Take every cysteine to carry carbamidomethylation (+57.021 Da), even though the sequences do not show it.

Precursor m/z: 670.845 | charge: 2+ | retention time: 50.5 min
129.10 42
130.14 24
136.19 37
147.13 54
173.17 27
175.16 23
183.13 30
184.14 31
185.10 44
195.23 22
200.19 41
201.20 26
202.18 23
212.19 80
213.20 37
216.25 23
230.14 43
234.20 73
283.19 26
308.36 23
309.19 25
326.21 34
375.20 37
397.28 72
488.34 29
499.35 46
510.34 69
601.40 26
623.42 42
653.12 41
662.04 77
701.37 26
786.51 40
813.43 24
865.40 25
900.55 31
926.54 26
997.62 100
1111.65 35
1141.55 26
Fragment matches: 147.13 (y1 +K) | 234.20 (y2 +S) | 397.28 (y3 +Y) | 510.34 (y4 +L) | 623.42 (y5 +I) | 786.51 (y6 +Y) | 900.55 (y7 +N) | 997.62 (y8 +P) | 499.35 (y8(2+)) | 1111.65 (y9 +N) | 230.14 (b2 +QT) | 129.10 (y1-H2O) | 216.25 (y2-H2O) | 212.19 (b2-H2O) | 326.21 (b3-H2O) | 701.37 (b6-NH3) | 813.43 (b7-H2O) | 926.54 (b8-H2O) | 662.04 (precursor-H2O(2+)) | 136.19 (imm Y)
Putative peptide: QTNPNYILYSK
Est. probability: 50%
Next best: QTNPNYLLYSK, 50%
I/L variants: identical fragment masses.

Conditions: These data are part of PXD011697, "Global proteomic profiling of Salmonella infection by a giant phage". Sample conditions: organism: Salmonella enterica serovar Typhimurium; material: cells; medium: M9CA medium with glucose. Cleavage enzyme: trypsin. Recorded on Orbitrap Fusion Lumos. Fragment m/z values are accurate only to about 0.5.